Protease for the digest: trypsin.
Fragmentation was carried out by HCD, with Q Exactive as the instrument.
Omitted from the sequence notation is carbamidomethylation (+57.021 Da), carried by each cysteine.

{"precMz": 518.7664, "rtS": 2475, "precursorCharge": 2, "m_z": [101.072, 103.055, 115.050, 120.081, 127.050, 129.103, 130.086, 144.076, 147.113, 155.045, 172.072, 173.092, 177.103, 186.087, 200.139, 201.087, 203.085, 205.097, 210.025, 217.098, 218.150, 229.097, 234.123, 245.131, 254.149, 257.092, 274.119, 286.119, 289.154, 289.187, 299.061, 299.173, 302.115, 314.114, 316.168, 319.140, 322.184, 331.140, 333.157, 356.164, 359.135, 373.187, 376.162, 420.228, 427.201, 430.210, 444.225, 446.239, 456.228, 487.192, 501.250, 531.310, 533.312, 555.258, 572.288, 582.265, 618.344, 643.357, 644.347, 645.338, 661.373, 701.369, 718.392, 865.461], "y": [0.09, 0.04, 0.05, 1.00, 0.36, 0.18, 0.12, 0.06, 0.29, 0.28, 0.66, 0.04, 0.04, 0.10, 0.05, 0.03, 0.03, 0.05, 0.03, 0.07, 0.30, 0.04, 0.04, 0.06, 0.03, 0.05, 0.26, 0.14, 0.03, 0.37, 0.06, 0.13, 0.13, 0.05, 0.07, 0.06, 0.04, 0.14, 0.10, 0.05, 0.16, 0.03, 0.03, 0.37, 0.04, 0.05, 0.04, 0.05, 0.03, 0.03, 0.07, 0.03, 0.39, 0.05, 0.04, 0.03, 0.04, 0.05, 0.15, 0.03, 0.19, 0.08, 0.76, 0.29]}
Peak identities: {"147.113": "y1", "218.150": "y2", "289.187": "y3", "420.228": "y4", "533.312": "y5", "661.373": "y6", "718.392": "y7", "865.461": "y8", "172.072": "b2", "319.140": "b3", "376.162": "b4", "129.103": "y1-H2O", "130.086": "y1-NH3", "200.139": "y2-H2O", "644.347": "y6-NH3", "701.369": "y7-NH3", "155.045": "b2-NH3", "302.115": "b3-NH3", "359.135": "b4-NH3", "487.192": "b5-NH3", "144.076": "a2", "177.103": "int FG-CO", "186.087": "int GQ", "203.085": "int MA", "205.097": "int FG", "245.131": "int LM", "299.173": "int GQL", "316.168": "int LMA", "333.157": "int FGQ", "373.187": "int QLM", "430.210": "int GQLM", "444.225": "int QLMA", "446.239": "int FGQL", "101.072": "imm. Q", "120.081": "imm. F"}
Top hit: GNFGQLMAAK
Confidence: high
Calculated mass: 1035.5172 Da | Error: +1.1 ppm | Backbone bonds with an ion: 8 of 9 | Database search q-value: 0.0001 | Neutral mass: 1035.518 Da